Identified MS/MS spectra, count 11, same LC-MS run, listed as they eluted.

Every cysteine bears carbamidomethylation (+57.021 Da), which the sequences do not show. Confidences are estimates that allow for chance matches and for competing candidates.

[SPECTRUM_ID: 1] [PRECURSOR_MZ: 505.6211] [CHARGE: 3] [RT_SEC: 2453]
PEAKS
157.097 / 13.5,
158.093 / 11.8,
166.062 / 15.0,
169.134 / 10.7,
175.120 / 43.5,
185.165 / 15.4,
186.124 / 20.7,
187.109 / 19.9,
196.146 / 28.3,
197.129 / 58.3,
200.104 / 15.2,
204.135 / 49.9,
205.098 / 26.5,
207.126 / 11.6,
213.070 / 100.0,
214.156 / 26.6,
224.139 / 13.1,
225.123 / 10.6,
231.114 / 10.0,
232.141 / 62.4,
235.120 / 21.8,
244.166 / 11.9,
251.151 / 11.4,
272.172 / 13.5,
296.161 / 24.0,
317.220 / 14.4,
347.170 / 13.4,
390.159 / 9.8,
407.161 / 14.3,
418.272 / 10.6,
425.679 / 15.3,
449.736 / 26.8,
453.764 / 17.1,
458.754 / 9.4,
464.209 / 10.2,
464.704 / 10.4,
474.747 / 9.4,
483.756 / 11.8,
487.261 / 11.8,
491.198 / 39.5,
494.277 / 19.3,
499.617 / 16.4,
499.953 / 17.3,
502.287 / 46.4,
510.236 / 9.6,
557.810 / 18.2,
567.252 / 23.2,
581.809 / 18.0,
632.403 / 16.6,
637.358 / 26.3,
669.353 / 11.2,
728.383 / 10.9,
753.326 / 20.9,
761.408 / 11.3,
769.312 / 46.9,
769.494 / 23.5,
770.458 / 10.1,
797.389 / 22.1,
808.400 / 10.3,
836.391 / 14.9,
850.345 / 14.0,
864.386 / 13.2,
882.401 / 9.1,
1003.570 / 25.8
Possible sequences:
#1 QLAAQPHHTLTLGK | 0.99
Source protein: Septin (101740267, A0A8R2ANW9)
Fragment matches:
| m/z | ion |
|---|---|
| 186.12 | y2-H2O |
| 187.11 | y2-NH3 |
| 204.14 | y2 |
| 214.16 | a2 |
| 224.14 | b2-H2O |
| 225.12 | b2-NH3 |
| 296.16 | b3-NH3 |
| 317.22 | y3 |
| 418.27 | y4 |
| 453.76 | y8(2+) |
| 483.76 | b9-H2O(2+) |
| 494.28 | b5-H2O |
| 499.62 | prec-H2O(3+) |
| 499.95 | prec-NH3(3+) |
| 502.29 | y9(2+) |
| 557.81 | y10-NH3(2+) |
| 632.40 | y6 |
| 637.36 | y12(2+) |
| 728.38 | b7-H2O |
| 1003.57 | y9 |

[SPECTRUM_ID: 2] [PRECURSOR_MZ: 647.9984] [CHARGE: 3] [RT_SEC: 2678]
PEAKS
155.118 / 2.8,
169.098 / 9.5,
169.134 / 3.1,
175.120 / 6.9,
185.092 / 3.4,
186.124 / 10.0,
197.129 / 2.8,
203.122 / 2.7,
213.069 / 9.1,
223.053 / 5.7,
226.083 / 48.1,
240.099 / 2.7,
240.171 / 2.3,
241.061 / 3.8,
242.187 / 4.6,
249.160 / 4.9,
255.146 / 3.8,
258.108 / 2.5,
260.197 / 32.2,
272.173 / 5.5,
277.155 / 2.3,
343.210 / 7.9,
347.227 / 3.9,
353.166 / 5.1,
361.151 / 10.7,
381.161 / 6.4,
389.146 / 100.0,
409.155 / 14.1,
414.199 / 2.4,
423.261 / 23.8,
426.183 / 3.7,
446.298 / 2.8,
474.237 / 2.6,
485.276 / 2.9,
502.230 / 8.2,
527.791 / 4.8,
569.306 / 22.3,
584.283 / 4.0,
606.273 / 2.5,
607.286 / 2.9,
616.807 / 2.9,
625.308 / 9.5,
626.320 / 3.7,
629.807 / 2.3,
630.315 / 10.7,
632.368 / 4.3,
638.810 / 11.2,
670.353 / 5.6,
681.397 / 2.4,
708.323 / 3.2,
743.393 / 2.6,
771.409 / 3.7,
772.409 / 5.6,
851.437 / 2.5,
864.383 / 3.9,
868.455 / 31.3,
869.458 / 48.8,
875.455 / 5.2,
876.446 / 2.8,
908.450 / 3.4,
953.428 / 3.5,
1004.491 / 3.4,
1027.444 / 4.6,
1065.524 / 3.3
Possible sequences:
#1 VKQEPVEQEDQADVSIK | 0.90
Source protein: H/ACA ribonucleoprotein complex subunit 2 (732976, Q1HPV4)
Fragment matches:
| m/z | ion |
|---|---|
| 242.19 | y2-H2O |
| 260.20 | y2 |
| 347.23 | y3 |
| 446.30 | y4 |
| 485.28 | b4 |
| 632.37 | y6 |
| 681.40 | b6 |
| 743.39 | y7-NH3 |
| 875.46 | y8 |
| 1004.49 | y9 |

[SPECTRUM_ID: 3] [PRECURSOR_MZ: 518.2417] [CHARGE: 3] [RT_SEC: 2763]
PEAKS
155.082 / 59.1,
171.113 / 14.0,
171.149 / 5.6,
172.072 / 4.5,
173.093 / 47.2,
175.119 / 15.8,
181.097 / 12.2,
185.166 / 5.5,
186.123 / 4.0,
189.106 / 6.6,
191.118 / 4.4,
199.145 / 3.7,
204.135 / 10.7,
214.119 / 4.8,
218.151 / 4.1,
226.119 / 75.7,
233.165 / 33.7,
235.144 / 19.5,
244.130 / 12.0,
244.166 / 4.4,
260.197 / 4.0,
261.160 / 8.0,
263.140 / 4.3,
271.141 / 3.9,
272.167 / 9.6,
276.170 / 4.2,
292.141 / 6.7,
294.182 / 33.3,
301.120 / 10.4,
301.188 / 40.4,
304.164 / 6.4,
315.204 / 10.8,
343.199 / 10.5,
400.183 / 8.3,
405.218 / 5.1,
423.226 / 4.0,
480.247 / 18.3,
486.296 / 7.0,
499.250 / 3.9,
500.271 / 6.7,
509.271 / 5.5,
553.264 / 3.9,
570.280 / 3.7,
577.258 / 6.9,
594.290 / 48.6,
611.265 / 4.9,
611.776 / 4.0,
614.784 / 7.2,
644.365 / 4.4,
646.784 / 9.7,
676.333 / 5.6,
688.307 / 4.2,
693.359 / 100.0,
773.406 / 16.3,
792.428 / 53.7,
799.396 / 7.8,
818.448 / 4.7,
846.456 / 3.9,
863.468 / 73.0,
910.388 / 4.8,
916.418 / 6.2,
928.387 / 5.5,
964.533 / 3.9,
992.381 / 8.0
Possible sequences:
#1 LFAGTM[+15.9949]GHEYEPGK | 0.90
Source protein: Regucalcin (101745537, A0A8R2AL58)
Fragment matches:
| m/z | ion |
|---|---|
| 186.12 | y2-H2O |
| 204.14 | y2 |
| 233.17 | a2 |
| 261.16 | b2 |
| 301.19 | y3 |
| 611.27 | y11(2+) |
| 614.78 | y12-CH4SO(2+) |
| 646.78 | y12(2+) |
| 916.42 | y8 |
Probably mixed in: ATAVVNGEFK [z=2] - b2 173.09, b3 244.13, y2 294.18, b4 343.20, y3 423.23, y4 480.25, y5 594.29, y6 693.36, y7 792.43, y8 863.47

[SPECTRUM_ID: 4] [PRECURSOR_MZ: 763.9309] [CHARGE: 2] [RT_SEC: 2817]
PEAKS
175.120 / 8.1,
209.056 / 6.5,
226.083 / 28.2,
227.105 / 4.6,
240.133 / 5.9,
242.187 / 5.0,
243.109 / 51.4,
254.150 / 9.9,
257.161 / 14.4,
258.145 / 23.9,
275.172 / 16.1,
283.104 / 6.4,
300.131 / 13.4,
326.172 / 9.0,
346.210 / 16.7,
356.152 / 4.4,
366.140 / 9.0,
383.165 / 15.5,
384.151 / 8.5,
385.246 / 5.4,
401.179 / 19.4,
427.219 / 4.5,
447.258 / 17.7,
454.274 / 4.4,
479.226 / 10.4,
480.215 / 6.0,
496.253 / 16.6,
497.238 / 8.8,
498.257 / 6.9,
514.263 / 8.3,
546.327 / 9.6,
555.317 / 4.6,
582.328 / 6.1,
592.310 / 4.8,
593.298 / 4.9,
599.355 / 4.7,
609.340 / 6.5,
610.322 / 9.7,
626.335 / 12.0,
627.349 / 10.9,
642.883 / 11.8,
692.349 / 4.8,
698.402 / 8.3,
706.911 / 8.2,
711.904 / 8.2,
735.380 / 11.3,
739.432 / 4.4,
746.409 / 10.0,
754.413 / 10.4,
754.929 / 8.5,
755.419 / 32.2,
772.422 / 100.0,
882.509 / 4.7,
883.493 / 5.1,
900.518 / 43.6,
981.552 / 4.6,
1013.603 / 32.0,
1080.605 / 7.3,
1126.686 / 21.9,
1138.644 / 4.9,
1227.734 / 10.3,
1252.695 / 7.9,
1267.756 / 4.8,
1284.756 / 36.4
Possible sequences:
#1 NQGTLLKPEVTAQK | 0.99
Source protein: Sepiapterin reductase (Spr, C0STP8)
Fragment matches:
| m/z | ion |
|---|---|
| 226.08 | b2-NH3 |
| 227.11 | int. PE |
| 242.19 | int. LK |
| 243.11 | b2 |
| 257.16 | y2-H2O |
| 258.15 | y2-NH3 |
| 275.17 | y2 |
| 283.10 | b3-NH3 |
| 300.13 | b3 |
| 326.17 | int. PEV |
| 346.21 | y3 |
| 383.17 | b4-H2O |
| 384.15 | b4-NH3 |
| 385.25 | int. GTLL |
| 401.18 | b4 |
| 427.22 | int. PEVT |
| 447.26 | y4 |
| 496.25 | b5-H2O |
| 497.24 | b5-NH3 |
| 498.26 | int. PEVTA |
| 514.26 | b5 |
| 546.33 | y5 |
| 582.33 | b11-H2O(2+) |
| 599.36 | a6 |
| 609.34 | b6-H2O |
| 610.32 | b6-NH3 |
| 627.35 | b6 |
| 642.88 | y12(2+) |
| 698.40 | y13-NH3(2+) |
| 706.91 | y13(2+) |
| 754.41 | y7-H2O |
| 754.93 | prec-H2O(2+) |
| 755.42 | prec-NH3(2+) |
| 772.42 | y7 |
| 882.51 | y8-H2O |
| 883.49 | y8-NH3 |
| 900.52 | y8 |
| 1013.60 | y9 |
| 1080.61 | b10 |
| 1126.69 | y10 |
| 1227.73 | y11 |
| 1252.70 | b12 |
| 1284.76 | y12 |

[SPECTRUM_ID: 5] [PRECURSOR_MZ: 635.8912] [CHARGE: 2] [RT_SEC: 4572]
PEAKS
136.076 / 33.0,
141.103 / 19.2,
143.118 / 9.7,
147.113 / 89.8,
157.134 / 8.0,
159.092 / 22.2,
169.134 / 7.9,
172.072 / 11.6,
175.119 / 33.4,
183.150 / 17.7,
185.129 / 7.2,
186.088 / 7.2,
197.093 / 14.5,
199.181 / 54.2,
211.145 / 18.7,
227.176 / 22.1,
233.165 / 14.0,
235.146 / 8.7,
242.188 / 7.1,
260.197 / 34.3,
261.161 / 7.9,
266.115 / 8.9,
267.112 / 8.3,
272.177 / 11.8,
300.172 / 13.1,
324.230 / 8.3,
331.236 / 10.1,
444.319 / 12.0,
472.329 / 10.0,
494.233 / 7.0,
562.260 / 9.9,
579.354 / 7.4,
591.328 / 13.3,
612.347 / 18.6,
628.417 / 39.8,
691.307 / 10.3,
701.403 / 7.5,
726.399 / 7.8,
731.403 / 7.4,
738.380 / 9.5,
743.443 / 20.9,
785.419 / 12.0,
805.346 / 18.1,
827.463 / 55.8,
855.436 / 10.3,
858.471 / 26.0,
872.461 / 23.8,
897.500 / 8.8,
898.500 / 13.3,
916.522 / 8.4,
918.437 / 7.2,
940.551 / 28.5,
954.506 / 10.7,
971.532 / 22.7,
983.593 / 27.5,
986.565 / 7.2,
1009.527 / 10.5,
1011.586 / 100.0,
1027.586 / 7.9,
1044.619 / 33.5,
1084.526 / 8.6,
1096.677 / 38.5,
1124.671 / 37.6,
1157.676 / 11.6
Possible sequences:
#1 IITIRDDLALK | 0.99
Source protein: Microvitellogenin-like (A0A8R2DPG3)
Fragment matches:
| m/z | ion |
|---|---|
| 147.11 | y1 |
| 157.13 | int. LA-CO |
| 185.13 | int. LA |
| 199.18 | a2 |
| 227.18 | b2 |
| 242.19 | y2-H2O |
| 260.20 | y2 |
| 331.24 | y3 |
| 444.32 | y4 |
| 579.35 | y10(2+) |
| 827.46 | b7 |
| 940.55 | b8 |
| 983.59 | a9 |
| 1011.59 | b9 |
| 1027.59 | y9-NH3 |
| 1096.68 | a10 |
| 1124.67 | b10 |

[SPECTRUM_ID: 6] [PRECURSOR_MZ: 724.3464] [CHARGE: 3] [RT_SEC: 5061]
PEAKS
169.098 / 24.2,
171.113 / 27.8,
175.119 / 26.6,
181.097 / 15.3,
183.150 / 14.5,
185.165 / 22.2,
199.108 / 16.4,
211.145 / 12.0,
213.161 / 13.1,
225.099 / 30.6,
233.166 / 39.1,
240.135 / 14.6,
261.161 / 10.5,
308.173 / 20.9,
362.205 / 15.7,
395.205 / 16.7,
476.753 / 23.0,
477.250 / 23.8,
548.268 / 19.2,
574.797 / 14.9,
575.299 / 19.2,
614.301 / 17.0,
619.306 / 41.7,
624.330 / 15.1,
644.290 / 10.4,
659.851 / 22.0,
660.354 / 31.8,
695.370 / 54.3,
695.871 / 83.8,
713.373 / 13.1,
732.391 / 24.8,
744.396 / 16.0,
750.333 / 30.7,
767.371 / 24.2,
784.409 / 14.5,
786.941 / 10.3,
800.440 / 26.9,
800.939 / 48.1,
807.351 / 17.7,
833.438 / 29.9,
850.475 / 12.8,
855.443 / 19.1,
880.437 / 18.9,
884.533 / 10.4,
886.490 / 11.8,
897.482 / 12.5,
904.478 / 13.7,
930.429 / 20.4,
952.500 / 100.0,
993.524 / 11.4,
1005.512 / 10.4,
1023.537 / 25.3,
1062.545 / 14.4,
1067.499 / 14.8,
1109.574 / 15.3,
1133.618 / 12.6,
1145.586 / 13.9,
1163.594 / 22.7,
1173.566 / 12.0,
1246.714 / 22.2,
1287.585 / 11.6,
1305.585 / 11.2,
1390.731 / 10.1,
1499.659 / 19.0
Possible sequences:
#1 IFPTVNPDGYHYSINYDR | 0.90
Source protein: Peptidase M14 domain-containing protein (778503, A0A8R2HRU1)
Fragment matches:
| m/z | ion |
|---|---|
| 175.12 | y1 |
| 233.17 | a2 |
| 261.16 | b2 |
| 644.29 | y10(2+) |
| 750.33 | y12(2+) |
| 767.37 | y6 |
| 807.35 | y13(2+) |
| 930.43 | y7 |
| 1067.50 | y8 |
| 1287.59 | y10 |
| 1499.66 | y12 |
Probably mixed in: VLNQNLNTITGTATLAADGSAK [z=3] - b2 213.16, y4 362.21, y6 548.27, y7 619.31, y8 732.39, y9 833.44, b8 897.48, y10 904.48, y12 1062.55, y13 1163.59

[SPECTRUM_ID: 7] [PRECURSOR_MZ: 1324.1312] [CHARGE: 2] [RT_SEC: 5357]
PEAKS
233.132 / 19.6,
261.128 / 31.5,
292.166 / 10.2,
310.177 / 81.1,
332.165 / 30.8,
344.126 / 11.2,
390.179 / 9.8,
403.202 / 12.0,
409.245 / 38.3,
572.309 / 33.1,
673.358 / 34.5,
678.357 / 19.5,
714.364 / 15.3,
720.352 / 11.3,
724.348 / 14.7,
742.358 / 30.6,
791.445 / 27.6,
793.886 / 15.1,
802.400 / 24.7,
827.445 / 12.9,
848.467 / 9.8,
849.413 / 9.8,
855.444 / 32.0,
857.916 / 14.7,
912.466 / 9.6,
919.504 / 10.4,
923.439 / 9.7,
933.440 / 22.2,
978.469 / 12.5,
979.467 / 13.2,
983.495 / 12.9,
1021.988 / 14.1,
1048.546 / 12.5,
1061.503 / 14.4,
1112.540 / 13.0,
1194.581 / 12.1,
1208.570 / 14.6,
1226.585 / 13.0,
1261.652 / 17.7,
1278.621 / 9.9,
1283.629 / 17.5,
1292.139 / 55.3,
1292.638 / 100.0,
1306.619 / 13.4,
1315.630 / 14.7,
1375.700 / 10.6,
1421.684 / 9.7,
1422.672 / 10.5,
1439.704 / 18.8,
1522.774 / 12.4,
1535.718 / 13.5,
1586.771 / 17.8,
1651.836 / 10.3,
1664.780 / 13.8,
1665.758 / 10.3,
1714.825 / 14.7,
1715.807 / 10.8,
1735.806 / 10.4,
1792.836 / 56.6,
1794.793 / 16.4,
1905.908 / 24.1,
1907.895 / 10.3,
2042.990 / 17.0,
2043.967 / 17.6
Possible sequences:
#1 M[+15.9949]LAATTHLGAENVNFQMETYVYK | 0.99
Fragment matches:
| m/z | ion |
|---|---|
| 233.13 | a2 |
| 261.13 | b2 |
| 292.17 | y2-H2O |
| 310.18 | y2 |
| 332.17 | b3 |
| 390.18 | int. NFQ |
| 403.20 | b4 |
| 409.25 | y3 |
| 572.31 | y4 |
| 673.36 | y5 |
| 678.36 | b7-CH4SO |
| 714.36 | a7 |
| 720.35 | b14(2+) |
| 724.35 | b7-H2O |
| 742.36 | b7 |
| 791.45 | b8-CH4SO |
| 793.89 | b15(2+) |
| 802.40 | y6 |
| 827.45 | a8 |
| 848.47 | b9-CH4SO |
| 855.44 | b8 |
| 857.92 | b16(2+) |
| 912.47 | b9 |
| 919.50 | b10-CH4SO |
| 923.44 | b17(2+) |
| 933.44 | y7 |
| 983.50 | b10 |
| 1021.99 | y17(2+) |
| 1048.55 | b11-CH4SO |
| 1061.50 | y8 |
| 1112.54 | b11 |
| 1208.57 | y9 |
| 1226.59 | b12 |
| 1261.65 | b13-CH4SO |
| 1292.14 | prec-CH4SO(2+) |
| 1292.64 | prec-CH4SO(2+) 13C |
| 1315.63 | prec-NH3(2+) |
| 1375.70 | b14-CH4SO |
| 1421.68 | y11 |
| 1422.67 | b14-NH3 |
| 1439.70 | b14 |
| 1522.77 | b15-CH4SO |
| 1535.72 | y12 |
| 1586.77 | b15 |
| 1664.78 | y13 |
| 1714.83 | b16 |
| 1735.81 | y14 |
| 1792.84 | y15 |
| 1905.91 | y16 |

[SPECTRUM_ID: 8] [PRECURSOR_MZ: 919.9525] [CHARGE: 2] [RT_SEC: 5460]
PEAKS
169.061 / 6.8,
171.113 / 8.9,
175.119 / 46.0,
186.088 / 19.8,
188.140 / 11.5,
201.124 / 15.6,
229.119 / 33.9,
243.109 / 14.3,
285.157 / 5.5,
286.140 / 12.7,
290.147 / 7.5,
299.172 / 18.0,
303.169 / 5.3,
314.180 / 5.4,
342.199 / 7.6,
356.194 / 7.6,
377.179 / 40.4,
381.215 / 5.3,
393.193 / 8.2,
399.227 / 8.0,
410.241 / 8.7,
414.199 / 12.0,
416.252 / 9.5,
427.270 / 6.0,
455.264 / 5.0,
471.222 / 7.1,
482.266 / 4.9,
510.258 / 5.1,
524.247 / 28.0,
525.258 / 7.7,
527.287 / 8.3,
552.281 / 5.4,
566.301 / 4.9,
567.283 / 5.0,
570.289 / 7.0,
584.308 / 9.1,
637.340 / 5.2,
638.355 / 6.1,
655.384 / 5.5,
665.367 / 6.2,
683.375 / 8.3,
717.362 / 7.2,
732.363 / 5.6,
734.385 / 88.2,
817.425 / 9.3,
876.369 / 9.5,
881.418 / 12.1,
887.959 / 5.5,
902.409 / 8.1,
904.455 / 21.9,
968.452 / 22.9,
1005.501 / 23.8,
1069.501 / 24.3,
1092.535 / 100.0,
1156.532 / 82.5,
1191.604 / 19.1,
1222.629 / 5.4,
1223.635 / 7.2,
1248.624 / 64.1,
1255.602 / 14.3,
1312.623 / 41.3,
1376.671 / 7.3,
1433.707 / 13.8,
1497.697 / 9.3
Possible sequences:
#1 LDLGQGVSTSM[+15.9949]PLFSDR | 0.99
Source protein: ATP-citrate synthase (A0A8R2R5N8)
Fragment matches:
| m/z | ion |
|---|---|
| 171.11 | int. LG |
| 175.12 | y1 |
| 186.09 | int. GQ |
| 201.12 | a2 |
| 229.12 | b2 |
| 243.11 | int. GQG |
| 285.16 | int. QGV |
| 286.14 | int. DLG |
| 290.15 | y2 |
| 299.17 | int. LGQ |
| 342.20 | b3 |
| 356.19 | int. LGQG |
| 377.18 | y3 |
| 381.22 | b4-H2O |
| 399.23 | b4 |
| 414.20 | int. DLGQ |
| 510.26 | b5-NH3 |
| 524.25 | y4 |
| 527.29 | b5 |
| 567.28 | b6-NH3 |
| 584.31 | b6 |
| 665.37 | b7-H2O |
| 683.38 | b7 |
| 717.36 | y6-NH3 |
| 734.39 | y6 |
| 817.43 | y7-CH4SO |
| 881.42 | y7 |
| 887.96 | prec-CH4SO(2+) |
| 904.46 | y8-CH4SO |
| 968.45 | y8 |
| 1005.50 | y9-CH4SO |
| 1069.50 | y9 |
| 1092.54 | y10-CH4SO |
| 1156.53 | y10 |
| 1191.60 | y11-CH4SO |
| 1248.62 | y12-CH4SO |
| 1255.60 | y11 |
| 1312.62 | y12 |
| 1433.71 | y14-CH4SO |
| 1497.70 | y14 |

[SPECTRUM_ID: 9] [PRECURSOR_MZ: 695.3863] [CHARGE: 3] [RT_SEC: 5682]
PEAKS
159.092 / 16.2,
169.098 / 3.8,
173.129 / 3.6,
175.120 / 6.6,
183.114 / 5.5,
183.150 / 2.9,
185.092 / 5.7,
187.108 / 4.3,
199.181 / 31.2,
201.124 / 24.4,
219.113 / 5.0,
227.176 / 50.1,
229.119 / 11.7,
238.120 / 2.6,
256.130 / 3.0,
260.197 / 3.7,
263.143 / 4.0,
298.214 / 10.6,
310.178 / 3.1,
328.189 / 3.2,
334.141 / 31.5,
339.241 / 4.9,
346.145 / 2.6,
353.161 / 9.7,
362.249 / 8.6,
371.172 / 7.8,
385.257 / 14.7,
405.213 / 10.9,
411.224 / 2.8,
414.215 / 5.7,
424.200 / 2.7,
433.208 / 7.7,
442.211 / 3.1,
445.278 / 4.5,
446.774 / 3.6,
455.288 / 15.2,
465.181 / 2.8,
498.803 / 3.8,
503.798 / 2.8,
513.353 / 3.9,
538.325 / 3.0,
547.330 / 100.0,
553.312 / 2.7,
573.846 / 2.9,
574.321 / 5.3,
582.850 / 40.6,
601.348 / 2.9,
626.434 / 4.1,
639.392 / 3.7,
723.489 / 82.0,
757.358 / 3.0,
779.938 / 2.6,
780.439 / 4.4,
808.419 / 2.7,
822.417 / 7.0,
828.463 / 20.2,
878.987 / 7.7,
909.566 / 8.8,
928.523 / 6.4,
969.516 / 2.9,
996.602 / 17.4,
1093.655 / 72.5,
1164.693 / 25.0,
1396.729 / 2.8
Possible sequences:
#1 EVVTPFGRPSDVLIEGQIK | 0.90
Source protein: S-methyl-5'-thioadenosine phosphorylase (733102, Q1HQ82)
Fragment matches:
| m/z | ion |
|---|---|
| 201.12 | a2 |
| 229.12 | b2 |
| 260.20 | y2 |
| 310.18 | b3-H2O |
| 328.19 | b3 |
| 411.22 | b4-H2O |
| 445.28 | y4 |
| 574.32 | y5 |
| 779.94 | y14(2+) |
| 780.44 | y14(2+) 13C |
| 828.46 | y15(2+) |
| 878.99 | y16(2+) |
| 928.52 | y17(2+) |
| 969.52 | b18(2+) |
Probably mixed in: LLAPSWPLKPLR [z=2] - y1 175.12, b2 227.18, b3 298.21, y3 385.26, y4 513.35, y5 626.43, y6 723.49, y7 909.57, y8 996.60, y9 1093.66, y10 1164.69

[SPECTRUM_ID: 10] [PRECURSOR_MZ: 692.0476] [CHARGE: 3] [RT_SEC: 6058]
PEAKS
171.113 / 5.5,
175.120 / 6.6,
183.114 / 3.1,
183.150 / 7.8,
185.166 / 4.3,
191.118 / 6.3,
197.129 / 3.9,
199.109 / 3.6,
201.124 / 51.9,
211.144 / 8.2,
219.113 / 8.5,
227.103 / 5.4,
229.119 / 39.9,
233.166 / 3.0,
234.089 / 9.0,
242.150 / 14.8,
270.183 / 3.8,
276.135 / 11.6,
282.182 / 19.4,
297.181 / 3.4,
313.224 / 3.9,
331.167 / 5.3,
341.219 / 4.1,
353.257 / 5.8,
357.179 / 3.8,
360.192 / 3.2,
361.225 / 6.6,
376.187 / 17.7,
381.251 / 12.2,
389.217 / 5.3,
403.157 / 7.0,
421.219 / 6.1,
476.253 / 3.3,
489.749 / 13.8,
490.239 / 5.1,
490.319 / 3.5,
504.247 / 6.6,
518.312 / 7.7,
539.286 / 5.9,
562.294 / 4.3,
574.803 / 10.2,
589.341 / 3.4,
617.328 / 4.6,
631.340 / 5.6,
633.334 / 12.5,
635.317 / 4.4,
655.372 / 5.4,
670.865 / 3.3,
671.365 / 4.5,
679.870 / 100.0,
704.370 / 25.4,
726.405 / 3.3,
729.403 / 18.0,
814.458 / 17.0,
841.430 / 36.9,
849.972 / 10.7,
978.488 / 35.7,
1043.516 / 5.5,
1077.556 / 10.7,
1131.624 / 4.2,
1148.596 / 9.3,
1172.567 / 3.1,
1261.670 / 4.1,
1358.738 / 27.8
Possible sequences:
#1 DLFAGLVPLAVHHAAAASSAR | 0.99
Source protein: BRO1 domain-containing protein (A0A8R1WH06)
Fragment matches:
| m/z | ion |
|---|---|
| 171.11 | int. GL |
| 175.12 | y1 |
| 183.15 | int. PL-CO |
| 191.12 | int. FA-CO |
| 197.13 | int. VP |
| 201.12 | a2 |
| 211.14 | int. PL |
| 219.11 | int. FA |
| 229.12 | b2 |
| 242.15 | int. AGL |
| 270.18 | int. GLV |
| 276.14 | int. FAG |
| 282.18 | int. PLA |
| 341.22 | int. AGLV |
| 376.19 | b3 |
| 381.25 | int. VPLA |
| 389.22 | int. LFAG |
| 421.22 | y9(2+) |
| 476.25 | a5 |
| 489.75 | y10(2+) |
| 504.25 | b5 |
| 518.31 | int. PLAVH |
| 539.29 | y11(2+) |
| 562.29 | y6 |
| 574.80 | y12(2+) |
| 617.33 | b6 |
| 631.34 | y13(2+) |
| 633.33 | y7 |
| 655.37 | int. PLAVHH |
| 670.87 | y14-H2O(2+) |
| 671.37 | y14-H2O(2+) 13C |
| 679.87 | y14(2+) |
| 704.37 | y8 |
| 729.40 | y15(2+) |
| 814.46 | y17(2+) |
| 841.43 | y9 |
| 849.97 | y18(2+) |
| 978.49 | y10 |
| 1077.56 | y11 |
| 1148.60 | y12 |
| 1261.67 | y13 |
| 1358.74 | y14 |

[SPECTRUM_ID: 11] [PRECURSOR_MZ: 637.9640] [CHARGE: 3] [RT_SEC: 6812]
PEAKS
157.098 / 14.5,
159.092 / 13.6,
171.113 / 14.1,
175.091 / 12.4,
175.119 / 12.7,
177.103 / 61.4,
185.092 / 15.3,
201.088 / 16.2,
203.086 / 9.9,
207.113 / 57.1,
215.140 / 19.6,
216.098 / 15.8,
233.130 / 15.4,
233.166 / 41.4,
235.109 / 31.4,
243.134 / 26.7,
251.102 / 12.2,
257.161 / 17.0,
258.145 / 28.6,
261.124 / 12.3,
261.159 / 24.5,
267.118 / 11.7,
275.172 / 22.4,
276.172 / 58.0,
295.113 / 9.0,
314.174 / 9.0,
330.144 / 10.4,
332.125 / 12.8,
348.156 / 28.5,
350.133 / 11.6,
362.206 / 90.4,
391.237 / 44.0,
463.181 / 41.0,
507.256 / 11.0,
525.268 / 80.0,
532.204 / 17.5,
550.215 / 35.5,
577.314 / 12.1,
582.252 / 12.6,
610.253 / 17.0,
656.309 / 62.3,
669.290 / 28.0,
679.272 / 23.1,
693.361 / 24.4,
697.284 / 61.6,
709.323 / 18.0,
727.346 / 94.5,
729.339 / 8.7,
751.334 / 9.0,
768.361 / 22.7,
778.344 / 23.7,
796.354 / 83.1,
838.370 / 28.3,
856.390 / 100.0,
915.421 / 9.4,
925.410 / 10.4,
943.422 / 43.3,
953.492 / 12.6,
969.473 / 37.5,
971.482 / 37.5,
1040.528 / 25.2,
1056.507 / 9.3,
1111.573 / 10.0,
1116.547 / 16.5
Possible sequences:
#1 SPYSDFVFLEAMYSQK | 0.99
Source protein: NADH dehydrogenase [ubiquinone] 1 alpha subcomplex subunit 10, mitochondrial (101745480, A0A8R2ALS2)
Fragment matches:
| m/z | ion |
|---|---|
| 157.10 | a2 |
| 175.09 | int. AM-CO |
| 185.09 | b2 |
| 201.09 | int. EA |
| 203.09 | int. AM |
| 215.14 | int. LE-CO |
| 216.10 | int. SQ |
| 233.13 | int. PY-CO |
| 233.17 | int. FL-CO |
| 243.13 | int. LE |
| 251.10 | int. YS |
| 257.16 | y2-H2O |
| 258.15 | y2-NH3 |
| 261.12 | int. PY |
| 261.16 | int. FL |
| 267.12 | int. MY-CO |
| 275.17 | y2 |
| 295.11 | int. MY |
| 314.17 | int. LEA |
| 330.14 | b3-H2O |
| 332.13 | int. SDF-H2O |
| 348.16 | b3 |
| 350.13 | int. SDF |
| 362.21 | y3 |
| 463.18 | int. PYSD |
| 507.26 | y4-H2O |
| 525.27 | y4 |
| 532.20 | b5-H2O |
| 550.22 | b5 |
| 610.25 | int. PYSDF |
| 656.31 | y5 |
| 669.29 | a6 |
| 679.27 | b6-H2O |
| 697.28 | b6 |
| 709.32 | int. PYSDFV |
| 727.35 | y6 |
| 768.36 | a7 |
| 778.34 | b7-H2O |
| 796.35 | b7 |
| 856.39 | y7 |
| 915.42 | a8 |
| 925.41 | b8-H2O |
| 943.42 | b8 |
| 969.47 | y8 |
| 1056.51 | b9 |
| 1116.55 | y9 |

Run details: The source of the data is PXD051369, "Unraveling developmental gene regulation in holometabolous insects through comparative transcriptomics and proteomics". Sample: Bombyx mori. Developmental time course of the silkworm Bombyx mori covering egg, larval, pupal and adult stages, profiled by paired proteomics and 3' RNA-seq from the same whole-animal samples. Five pooled replicates per timepoint were measured by label-free single-shot proteomics to characterise stage-specific protein dynamics and compare them with transcripts and with Drosophila melanogaster. The sample: material: whole animal; time: pupa, day 3 post-pupation; stage: pupa. Digestion protease: trypsin. Tandem mass spectra were obtained on Orbitrap Exploris 480 by means of HCD fragmentation.